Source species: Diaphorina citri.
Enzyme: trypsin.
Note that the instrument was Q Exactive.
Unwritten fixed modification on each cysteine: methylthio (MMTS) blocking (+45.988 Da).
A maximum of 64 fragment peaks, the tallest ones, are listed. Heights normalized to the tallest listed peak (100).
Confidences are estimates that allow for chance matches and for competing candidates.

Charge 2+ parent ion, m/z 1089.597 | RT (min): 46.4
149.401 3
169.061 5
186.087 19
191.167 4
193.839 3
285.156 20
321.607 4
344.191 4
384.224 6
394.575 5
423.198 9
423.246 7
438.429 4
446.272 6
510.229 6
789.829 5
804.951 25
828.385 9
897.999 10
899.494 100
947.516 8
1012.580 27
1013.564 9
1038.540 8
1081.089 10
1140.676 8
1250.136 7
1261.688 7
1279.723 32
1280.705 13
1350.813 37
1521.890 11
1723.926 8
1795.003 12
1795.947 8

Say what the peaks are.
446.272	y4
899.494	y9
1012.580	y10
1140.676	y11
1350.813	y13
1521.890	y15
804.951	y16²⁺
1723.926	y17
897.999	y18²⁺
947.516	y19²⁺
186.087	b2
285.156	b3
384.224	b4
828.385	b9
169.061	b2-NH3
1261.688	b13-H2O
1081.089	prec-NH3²⁺

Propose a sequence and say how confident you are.
- GQVVADSGNPIKIPVGAETLGR | 0.99

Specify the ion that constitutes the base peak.
m/z 899.494 is assigned as y9, that is, the last 9 residues (PVGAETLGR), charge 1+.

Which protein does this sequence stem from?
H(+)-transporting two-sector ATPase (LOC103506594, A0A1S3CWJ4), residues 115 to 136.

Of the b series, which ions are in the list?
b2, b3, b4 and b9.

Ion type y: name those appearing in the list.
y4, y9, y10, y11, y13, y15, y16, y17, y18 and y19.